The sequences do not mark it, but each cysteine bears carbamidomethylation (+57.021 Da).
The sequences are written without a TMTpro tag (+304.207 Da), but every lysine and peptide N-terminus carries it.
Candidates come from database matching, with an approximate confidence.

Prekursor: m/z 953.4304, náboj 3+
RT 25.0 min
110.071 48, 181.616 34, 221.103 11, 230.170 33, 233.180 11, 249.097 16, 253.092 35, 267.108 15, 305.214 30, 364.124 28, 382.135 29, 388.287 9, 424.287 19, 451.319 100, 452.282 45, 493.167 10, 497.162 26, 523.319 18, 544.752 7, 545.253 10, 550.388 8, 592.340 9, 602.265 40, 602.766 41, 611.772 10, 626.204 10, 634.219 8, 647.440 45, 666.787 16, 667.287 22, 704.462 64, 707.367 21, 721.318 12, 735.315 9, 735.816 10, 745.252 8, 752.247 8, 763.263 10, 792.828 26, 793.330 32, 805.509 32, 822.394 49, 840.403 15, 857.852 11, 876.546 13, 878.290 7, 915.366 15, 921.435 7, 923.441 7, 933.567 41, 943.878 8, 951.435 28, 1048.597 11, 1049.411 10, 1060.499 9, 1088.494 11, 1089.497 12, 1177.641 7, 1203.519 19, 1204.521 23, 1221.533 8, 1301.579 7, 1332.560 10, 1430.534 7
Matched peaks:
451.319 → y1 +K
550.388 → y2 +V
647.440 → y3 +P
704.462 → y4 +G
805.509 → y5 +T
876.546 → y6 +A
933.567 → y7 +G
452.282 → b1 +F
523.319 → b2 +A
1049.411 → b6
1430.534 → b9 +HDE
592.340 → b3-H3PO4
707.367 → b4-H3PO4
822.394 → b5-H3PO4
951.435 → b6-H3PO4
1088.494 → b7-H3PO4
544.752 → b7-H3PO4++
1203.519 → b8-H3PO4
602.265 → b8-H3PO4++
1332.560 → b9-H3PO4
666.787 → b9-H3PO4++
735.315 → b10-H3PO4++
792.828 → b11-H3PO4++
424.287 → a1
249.097 → int EH-H2O
253.092 → int HD
267.108 → int EH
364.124 → int DEH-H2O
382.135 → int DEH
497.162 → int DDEH
110.071 → immonium H
305.214 → tag ion
602.766 → b8-H3PO4++ isotope
667.287 → b9-H3PO4++ isotope
735.816 → b10-H3PO4++ isotope
793.330 → b11-H3PO4++ isotope
1089.497 → b7-H3PO4 isotope
1204.521 → b8-H3PO4 isotope
Suggested sequence: FAS[Phospho]DDEHDEHDENGATGPVK, very high, 99%
Formula: C105[13C]14H179N28[15N]4O47P
Bonds covered: 11 of 19
Organism: Homo sapiens
Stretches of unproven order: S3-E6, H7-E9, H10-N13

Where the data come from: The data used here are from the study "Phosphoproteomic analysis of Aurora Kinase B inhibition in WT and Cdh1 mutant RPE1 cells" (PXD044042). The specimen is from Homo sapiens. Sample details: strain: RPE1; material: cells; tmt mix: wild type and Cdh1 mutant, barasertib and untreated. Protease: trypsin. MS/MS on Orbitrap Eclipse, fragmentation by HCD.